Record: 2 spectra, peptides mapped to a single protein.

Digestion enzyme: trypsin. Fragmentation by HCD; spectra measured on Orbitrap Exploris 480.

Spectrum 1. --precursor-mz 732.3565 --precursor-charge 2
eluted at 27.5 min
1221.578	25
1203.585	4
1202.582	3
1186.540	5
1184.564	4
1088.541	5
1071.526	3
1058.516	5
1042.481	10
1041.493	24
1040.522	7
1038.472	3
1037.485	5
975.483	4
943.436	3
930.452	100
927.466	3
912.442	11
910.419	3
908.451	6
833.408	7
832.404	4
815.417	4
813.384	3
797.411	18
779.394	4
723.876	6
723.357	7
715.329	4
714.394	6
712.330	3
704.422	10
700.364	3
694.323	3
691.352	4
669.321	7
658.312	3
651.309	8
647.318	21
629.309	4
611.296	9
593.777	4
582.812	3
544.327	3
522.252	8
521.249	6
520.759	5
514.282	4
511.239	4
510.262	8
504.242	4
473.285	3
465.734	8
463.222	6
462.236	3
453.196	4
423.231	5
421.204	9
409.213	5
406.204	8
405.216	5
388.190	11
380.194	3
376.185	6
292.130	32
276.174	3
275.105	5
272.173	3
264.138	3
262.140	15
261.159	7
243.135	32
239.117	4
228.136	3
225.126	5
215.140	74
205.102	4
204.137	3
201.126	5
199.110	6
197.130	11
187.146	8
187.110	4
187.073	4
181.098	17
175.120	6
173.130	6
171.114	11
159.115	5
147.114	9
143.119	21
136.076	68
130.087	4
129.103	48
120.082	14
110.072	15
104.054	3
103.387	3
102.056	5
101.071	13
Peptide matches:
* EIYQPWHTFKD: almost certain, 99%
Fragment matches: y2 at 262.140, y3 at 409.213, y4 at 510.262, y5 at 647.318, y6 at 833.408, y7 at 930.452, y7^2+ at 465.734, y8 at 1058.516, y9 at 1221.578, y9^2+ at 611.296, b2 at 243.135, b3 at 406.204, b9 at 1202.582, y5-18 at 629.309, y7-18 at 912.442, y8-18 at 1040.522, y8-17 at 1041.493, y8-18^2+ at 520.759, y8-17^2+ at 521.249, y9-18 at 1203.585, b2-18 at 225.126, b3-18 at 388.190, b8-18 at 1037.485, b8-17 at 1038.472, b9-18 at 1184.564, a1 at 102.056, a2 at 215.140, prec-18^2+ at 723.357, int HT at 239.117, int YQ-28 at 264.138, int FK at 276.174, int YQ at 292.130, int IYQ at 405.216, int PWH at 421.204, int HTFK at 514.282, int PWHT at 522.252, int PWHTF at 669.321, immonium Q at 101.071, immonium H at 110.072, immonium F at 120.082, immonium Y at 136.076

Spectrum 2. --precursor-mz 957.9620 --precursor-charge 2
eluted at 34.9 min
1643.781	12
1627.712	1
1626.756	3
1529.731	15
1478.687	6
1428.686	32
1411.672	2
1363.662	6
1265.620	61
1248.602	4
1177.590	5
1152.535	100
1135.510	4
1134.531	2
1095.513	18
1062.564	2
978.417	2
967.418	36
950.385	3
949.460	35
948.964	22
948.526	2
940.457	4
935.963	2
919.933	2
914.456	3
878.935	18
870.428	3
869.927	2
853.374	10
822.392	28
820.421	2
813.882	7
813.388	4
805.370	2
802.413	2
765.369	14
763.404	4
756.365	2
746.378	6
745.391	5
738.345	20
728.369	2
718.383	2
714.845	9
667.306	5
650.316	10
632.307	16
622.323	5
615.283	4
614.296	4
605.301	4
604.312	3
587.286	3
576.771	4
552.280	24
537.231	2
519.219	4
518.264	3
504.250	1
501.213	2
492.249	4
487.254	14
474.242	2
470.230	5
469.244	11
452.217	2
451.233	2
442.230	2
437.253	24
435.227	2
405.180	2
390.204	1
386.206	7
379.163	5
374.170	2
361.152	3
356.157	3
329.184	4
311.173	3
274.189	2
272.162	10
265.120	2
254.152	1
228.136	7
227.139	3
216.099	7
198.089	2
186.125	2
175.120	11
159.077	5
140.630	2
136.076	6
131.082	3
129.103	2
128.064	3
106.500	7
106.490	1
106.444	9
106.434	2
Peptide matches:
* SAINTYLGKNDADDYVR: highly likely, 90%
Fragment matches: y1 at 175.120, y2 at 274.189, y3 at 437.253, y4 at 552.280, y5 at 667.306, y6 at 738.345, y7 at 853.374, y8 at 967.418, y9 at 1095.513, y10 at 1152.535, y10^2+ at 576.771, y11 at 1265.620, y12 at 1428.686, y12^2+ at 714.845, y13 at 1529.731, y13^2+ at 765.369, y14 at 1643.781, y14^2+ at 822.392, y15^2+ at 878.935, y16^2+ at 914.456, b2 at 159.077, b3 at 272.162, b4 at 386.206, b5 at 487.254, b6 at 650.316, b7 at 763.404, b8 at 820.421, b9 at 948.526, b10 at 1062.564, b11 at 1177.590, b13 at 1363.662, b14 at 1478.687, y8-17 at 950.385, y10-18 at 1134.531, y10-17 at 1135.510, y11-17 at 1248.602, y13-18^2+ at 756.365, y14-17 at 1626.756, y14-18^2+ at 813.388, y14-17^2+ at 813.882, y15-18^2+ at 869.927, y15-17^2+ at 870.428, b3-18 at 254.152, b5-18 at 469.244, b5-17 at 470.230, b6-18 at 632.307, b7-18 at 745.391, b7-17 at 746.378, b8-18 at 802.413, a2 at 131.082, a6 at 622.323, prec-18^2+ at 948.964, prec-17^2+ at 949.460, int GK at 186.125, int NT-18 at 198.089, int NT at 216.099, int IN at 228.136, int TY at 265.120, int INT-18 at 311.173, int INT at 329.184, int NTY-18 at 361.152, int NTY at 379.163, int TYLG at 435.227, int INTY at 492.249, immonium Y at 136.076

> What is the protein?
Adenylyl-sulfate reductase subunit alpha (aprA, A0A4P6HRV0, Solidesulfovibrio carbinolicus).

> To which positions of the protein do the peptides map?
SAINTYLGKNDADDYVR (75-91), EIYQPWHTFKD (510-520).

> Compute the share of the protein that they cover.
In residues: 28 of 666, or 4%.